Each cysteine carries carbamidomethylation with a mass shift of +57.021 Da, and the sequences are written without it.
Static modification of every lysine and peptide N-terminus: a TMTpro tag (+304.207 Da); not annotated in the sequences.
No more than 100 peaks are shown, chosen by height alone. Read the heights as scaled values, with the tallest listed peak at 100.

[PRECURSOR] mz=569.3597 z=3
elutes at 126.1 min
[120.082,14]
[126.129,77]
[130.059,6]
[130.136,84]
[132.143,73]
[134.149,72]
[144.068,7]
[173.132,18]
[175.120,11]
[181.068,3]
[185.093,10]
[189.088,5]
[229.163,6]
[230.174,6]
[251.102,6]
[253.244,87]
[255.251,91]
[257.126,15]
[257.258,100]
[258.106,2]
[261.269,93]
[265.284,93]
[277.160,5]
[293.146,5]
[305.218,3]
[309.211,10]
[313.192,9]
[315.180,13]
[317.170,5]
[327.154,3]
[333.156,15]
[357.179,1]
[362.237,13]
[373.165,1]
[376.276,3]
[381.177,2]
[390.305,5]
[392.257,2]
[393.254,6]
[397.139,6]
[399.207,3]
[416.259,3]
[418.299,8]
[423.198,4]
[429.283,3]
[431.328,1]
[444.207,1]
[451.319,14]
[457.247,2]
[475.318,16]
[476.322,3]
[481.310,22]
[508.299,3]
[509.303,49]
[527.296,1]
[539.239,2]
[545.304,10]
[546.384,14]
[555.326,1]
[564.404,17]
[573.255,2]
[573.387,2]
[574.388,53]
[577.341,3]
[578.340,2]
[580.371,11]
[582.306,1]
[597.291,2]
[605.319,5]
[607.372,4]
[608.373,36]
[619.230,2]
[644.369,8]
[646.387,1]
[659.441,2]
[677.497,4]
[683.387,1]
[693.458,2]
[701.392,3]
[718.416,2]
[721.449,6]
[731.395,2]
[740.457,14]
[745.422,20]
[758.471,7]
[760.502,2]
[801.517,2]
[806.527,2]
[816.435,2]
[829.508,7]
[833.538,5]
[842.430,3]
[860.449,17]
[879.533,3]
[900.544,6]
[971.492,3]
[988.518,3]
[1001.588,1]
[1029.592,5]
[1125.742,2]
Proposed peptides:
  IGVPSAAEIIK (prob. 99%)
PTMs: only the fixed ones
Calculated mass: 1705.0635 Da
Cleavages seen: 9 of 10
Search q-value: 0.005
Order not fixed by the main ion series: P4-S5
Assignments: {"451.32": "y1+", "564.40": "y2+", "806.53": "y4+", "418.30": "b1+", "475.32": "b2+", "574.39": "b3+", "758.47": "b5+", "829.51": "b6+", "900.54": "b7+", "1029.59": "b8+", "607.37": "y9-H2O++", "740.46": "b5-H2O+", "390.31": "a1+", "801.52": "a6+", "1001.59": "a8+", "126.13": "reporter", "130.14": "reporter", "132.14": "reporter", "134.15": "reporter", "476.32": "b2+ M+1"}

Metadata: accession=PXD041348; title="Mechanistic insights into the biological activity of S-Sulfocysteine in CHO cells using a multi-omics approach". Taxonomy: Cricetulus griseus. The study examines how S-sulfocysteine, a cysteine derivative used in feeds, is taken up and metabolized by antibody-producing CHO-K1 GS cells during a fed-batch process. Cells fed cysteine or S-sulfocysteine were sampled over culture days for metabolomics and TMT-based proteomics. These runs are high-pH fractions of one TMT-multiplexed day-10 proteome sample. Sample conditions: run type: fraction series; strain: CHO-K1 GS; material: cells; extract: tryptic peptides, high pH reversed-phase fraction; fraction: fraction 3. Proteolysis was carried out with trypsin. The instrument in this experiment was timsTOF Pro.